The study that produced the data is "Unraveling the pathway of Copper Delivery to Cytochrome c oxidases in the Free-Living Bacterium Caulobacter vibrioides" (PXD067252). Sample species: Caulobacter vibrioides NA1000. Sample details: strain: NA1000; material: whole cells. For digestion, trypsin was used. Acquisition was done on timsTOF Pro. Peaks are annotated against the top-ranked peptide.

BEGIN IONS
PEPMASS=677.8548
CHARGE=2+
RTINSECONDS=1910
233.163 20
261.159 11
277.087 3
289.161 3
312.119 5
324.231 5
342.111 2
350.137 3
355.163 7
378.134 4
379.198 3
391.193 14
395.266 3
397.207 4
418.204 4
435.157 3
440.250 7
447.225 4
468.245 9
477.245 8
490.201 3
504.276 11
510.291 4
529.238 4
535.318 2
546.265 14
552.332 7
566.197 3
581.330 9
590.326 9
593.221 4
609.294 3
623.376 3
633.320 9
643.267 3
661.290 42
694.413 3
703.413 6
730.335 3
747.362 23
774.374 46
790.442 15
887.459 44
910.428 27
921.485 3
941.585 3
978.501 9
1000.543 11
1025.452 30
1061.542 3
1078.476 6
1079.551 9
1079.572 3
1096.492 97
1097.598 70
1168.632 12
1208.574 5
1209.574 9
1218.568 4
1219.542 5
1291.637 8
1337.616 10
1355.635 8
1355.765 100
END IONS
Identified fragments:
289.161	y3
324.231	int PIL
355.163	b4
395.266	int APIL
397.207	int DAPI
418.204	y4
440.250	a5
468.245	b5
529.238	y5-NH3
546.265	y5
581.330	b6
661.290	y6
694.413	b7
774.374	y7
887.459	y8
1000.543	y9
1097.598	y10
1168.632	y11
First choice: ADAPILIDQEGGR
Confidence: 99%
Modified residues: none | Precursor mass error: +4.6 ppm | Explained intensity: 36% | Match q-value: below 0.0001 | From protein: beta-N-acetylhexosaminidase (CCNA_02085, A0A0H3C9G9) | Order not shown by the fragments: A1-D2, G11-R13
Probably mixed in: M(ox)ETGMSLLNSTR, 2+, precursor 678.32. Ions: b2 277.087, b3 378.134, b4 435.157, y4 477.245, b5 566.197, y5 590.326, y6 703.413, y7 790.442, y8 921.485, y9 978.501, y10 1079.551